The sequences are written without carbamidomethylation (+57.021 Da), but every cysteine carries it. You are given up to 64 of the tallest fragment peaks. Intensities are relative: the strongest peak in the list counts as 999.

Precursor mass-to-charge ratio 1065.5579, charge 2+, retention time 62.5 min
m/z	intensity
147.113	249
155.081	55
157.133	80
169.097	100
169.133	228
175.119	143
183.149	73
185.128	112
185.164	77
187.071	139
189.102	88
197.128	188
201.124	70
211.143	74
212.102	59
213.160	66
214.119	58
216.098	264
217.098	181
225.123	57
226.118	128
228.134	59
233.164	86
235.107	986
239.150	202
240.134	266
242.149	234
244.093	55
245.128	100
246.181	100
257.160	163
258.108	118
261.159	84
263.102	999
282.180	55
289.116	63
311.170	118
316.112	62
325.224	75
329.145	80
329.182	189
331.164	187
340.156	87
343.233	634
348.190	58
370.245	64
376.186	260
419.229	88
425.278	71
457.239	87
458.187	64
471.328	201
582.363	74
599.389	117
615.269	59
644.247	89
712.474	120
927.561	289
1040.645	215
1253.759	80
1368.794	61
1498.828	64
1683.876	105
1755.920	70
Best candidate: N(deam)FLAGEEDNVISQIQKPVK
Confidence: 98%
Other contenders: n/a
Formula: C94H152N24O32; Theoretical neutral mass: 2129.1004 Da; Error: +0.4 ppm; Matched intensity: 75%; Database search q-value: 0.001; Stretches of unproven order: N1-F2, G5-E7, N9-V10, S12-Q13
Peak identities:
147.113: y1
246.181: y2
343.233: y3
471.328: y4
599.389: y5
712.474: y6
927.561: y8
1040.645: y9
1253.759: y11
1368.794: y12
1683.876: y15
263.102: b2
376.186: b3
325.224: y3-H2O
582.363: y5-NH3
235.107: a2
348.190: a3
157.133: internal-LA-CO
169.133: internal-PV-CO
185.128: internal-LA
185.164: internal-VI-CO
187.071: internal-GE
197.128: internal-PV
201.124: internal-IS
213.160: internal-VI
214.119: internal-NV
216.098: internal-SQ
233.164: internal-FL-CO
242.149: internal-QI
257.160: internal-QK
258.108: internal-AGE
261.159: internal-FL
311.170: internal-ISQ-H2O
316.112: internal-GEE
329.145: internal-DNV
329.182: internal-ISQ
370.245: internal-IQK
457.239: internal-SQIQ
458.187: internal-EDNV

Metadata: Cleaved with trypsin. Fragmentation type: HCD.